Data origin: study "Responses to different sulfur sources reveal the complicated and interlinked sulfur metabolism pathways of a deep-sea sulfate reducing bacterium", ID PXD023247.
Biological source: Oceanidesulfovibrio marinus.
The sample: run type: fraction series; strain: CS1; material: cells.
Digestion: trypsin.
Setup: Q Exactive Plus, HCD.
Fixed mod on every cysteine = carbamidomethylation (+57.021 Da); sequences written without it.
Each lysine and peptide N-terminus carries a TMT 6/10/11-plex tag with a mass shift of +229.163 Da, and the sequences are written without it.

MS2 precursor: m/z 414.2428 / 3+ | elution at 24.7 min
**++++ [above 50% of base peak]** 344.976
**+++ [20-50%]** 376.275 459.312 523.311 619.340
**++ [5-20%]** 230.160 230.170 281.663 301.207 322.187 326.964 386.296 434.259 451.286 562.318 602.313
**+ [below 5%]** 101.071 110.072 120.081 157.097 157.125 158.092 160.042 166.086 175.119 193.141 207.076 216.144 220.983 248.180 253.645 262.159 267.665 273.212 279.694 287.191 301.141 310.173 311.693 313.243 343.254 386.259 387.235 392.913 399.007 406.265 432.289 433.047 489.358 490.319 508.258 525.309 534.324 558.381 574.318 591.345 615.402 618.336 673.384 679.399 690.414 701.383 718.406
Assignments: 376.28 is y(1), 523.31 is y(2), 262.16 is y(2) 2+, 311.69 is y(3) 2+, 679.40 is y(4), 287.19 is b(1), 434.26 is b(2), 562.32 is b(3), 619.34 is b(4), 718.41 is b(5), 459.31 is y(2)-CH4SO, 230.16 is y(2)-CH4SO 2+, 253.65 is y(2)-NH3 2+, 558.38 is y(3)-CH4SO, 279.69 is y(3)-CH4SO 2+, 615.40 is y(4)-CH4SO, 602.31 is b(4)-NH3, 701.38 is b(5)-NH3, 406.27 is a(2), 534.32 is a(3), 591.35 is a(4), 690.41 is a(5), 101.07 is immonium Q, 120.08 is immonium F, 230.17 is tag ion
Possible identities: {"GFQGVM[Oxidation]K": "almost certain, 99%"}
PTMs: oxidation on M6 | Error: +1.2 ppm | Protein: Large ribosomal subunit protein uL3 (rplC, A0A6P1ZDV1) | Residues whose order the peaks leave open: none